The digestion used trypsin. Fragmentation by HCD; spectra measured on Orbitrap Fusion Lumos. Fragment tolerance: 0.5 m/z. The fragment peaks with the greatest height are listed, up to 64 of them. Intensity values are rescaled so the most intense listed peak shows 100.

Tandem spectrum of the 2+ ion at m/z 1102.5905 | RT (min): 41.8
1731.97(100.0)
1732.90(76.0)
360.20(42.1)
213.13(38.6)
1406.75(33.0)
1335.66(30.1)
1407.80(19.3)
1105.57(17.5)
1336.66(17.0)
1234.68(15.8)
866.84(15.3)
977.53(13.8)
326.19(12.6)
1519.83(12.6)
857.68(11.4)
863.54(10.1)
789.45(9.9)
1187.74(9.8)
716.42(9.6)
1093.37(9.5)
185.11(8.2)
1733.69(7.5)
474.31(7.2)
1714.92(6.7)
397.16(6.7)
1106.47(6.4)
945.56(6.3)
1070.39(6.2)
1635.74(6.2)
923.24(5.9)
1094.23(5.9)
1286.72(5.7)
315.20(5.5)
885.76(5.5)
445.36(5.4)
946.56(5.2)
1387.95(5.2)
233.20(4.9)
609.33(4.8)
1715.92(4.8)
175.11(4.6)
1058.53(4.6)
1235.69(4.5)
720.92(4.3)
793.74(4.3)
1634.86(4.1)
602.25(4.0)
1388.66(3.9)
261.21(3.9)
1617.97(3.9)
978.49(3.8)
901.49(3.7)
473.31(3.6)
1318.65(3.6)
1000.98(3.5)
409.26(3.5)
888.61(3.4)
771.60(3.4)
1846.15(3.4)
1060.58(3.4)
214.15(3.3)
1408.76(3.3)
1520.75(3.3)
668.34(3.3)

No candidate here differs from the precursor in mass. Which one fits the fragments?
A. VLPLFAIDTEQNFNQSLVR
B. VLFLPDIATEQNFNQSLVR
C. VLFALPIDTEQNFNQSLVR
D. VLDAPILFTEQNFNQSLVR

Option B. Matched b and y ions by option: 12 for A, 19 for B, 13 for C and 12 for D.

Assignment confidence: 0.99
Fragment ions: 175.11 -> y1 | 185.11 -> a2 | 213.13 -> b2 | 360.20 -> b3 | 445.36 -> a4 | 473.31 -> b4 | 474.31 -> y4 | 602.25 -> y5 | 716.42 -> y6 | 857.68 -> y15-H2O(2+) | 863.54 -> y7 | 866.84 -> y15(2+) | 923.24 -> y16(2+) | 977.53 -> y8 | 978.49 -> y8 iso1 | 1093.37 -> prec-H2O(2+) | 1105.57 -> y9 | 1106.47 -> y9 iso1 | 1234.68 -> y10 | 1235.69 -> y10 iso1 | 1318.65 -> y11-NH3 | 1335.66 -> y11 | 1336.66 -> y11 iso1 | 1388.66 -> y12-H2O | 1406.75 -> y12 | 1407.80 -> y12 iso1 | 1519.83 -> y13 | 1520.75 -> y13 iso1 | 1634.86 -> y14 | 1714.92 -> y15-NH3 | 1715.92 -> y15-NH3 iso1 | 1731.97 -> y15 | 1732.90 -> y15 iso1